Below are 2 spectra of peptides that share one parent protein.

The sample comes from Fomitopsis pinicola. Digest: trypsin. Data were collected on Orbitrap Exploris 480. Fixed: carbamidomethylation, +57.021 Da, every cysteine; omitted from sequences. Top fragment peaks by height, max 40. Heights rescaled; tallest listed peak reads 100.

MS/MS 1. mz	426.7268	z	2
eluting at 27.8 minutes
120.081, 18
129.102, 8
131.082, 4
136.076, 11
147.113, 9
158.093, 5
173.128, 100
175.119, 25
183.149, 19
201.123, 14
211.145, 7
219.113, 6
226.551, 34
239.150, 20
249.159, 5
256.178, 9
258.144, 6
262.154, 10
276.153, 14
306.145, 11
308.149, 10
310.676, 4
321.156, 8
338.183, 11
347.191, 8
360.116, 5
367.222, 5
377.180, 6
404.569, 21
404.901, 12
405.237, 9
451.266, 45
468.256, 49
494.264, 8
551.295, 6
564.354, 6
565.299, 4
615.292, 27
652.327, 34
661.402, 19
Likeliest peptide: SLSAFAEK (0.99)
Fragment assignments:
mz,ion
120.081,imm F
129.102,y1-H2O
147.113,y1
173.128,a2
201.123,b2
258.144,y2-H2O
276.153,y2
306.145,int. SAF
347.191,y3
377.180,int. SAFA
494.264,y4
565.299,y5
652.327,y6
Likely co-fragmented peptide: VRPDM(+15.99)PIIYR, 3+, precursor 425.90. Ions: y1 175.119, b2 256.178, y2 338.183, y3 451.266, b4 468.256, y4 564.354, b5 615.292, y5 661.402

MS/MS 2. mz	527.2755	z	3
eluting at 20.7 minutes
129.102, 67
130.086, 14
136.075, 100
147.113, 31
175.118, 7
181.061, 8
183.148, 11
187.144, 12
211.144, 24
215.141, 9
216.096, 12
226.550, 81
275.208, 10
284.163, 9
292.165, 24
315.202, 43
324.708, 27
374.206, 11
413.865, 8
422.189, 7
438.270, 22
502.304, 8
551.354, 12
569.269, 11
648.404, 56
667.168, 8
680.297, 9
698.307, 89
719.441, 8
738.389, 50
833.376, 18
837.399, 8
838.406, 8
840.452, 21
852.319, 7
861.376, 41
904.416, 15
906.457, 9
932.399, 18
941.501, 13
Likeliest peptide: ERPEGEYAPLYKK (0.99)
Fragment assignments:
mz,ion
129.102,y1-H2O
130.086,y1-NH3
136.075,imm Y
147.113,y1
183.148,int. PL-CO
211.144,int. PL
275.208,y2
292.165,int. YK
324.708,y5(2+)
374.206,int. PLY
422.189,b7-H2O(2+)
438.270,y3
502.304,int. PLYK
551.354,y4
569.269,b5
648.404,y5
680.297,b6-H2O
698.307,b6
719.441,y6
833.376,a7
861.376,b7
904.416,a8
932.399,b8

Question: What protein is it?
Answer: NADP-dependent oxidoreductase domain-containing protein (FOMPIDRAFT_1022371, S8FQ17, Fomitopsis schrenkii).

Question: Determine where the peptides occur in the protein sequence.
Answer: ERPEGEYAPLYKK (197-209), SLSAFAEK (267-274).

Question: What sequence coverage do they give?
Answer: Out of 353 residues, 21; that is 6%.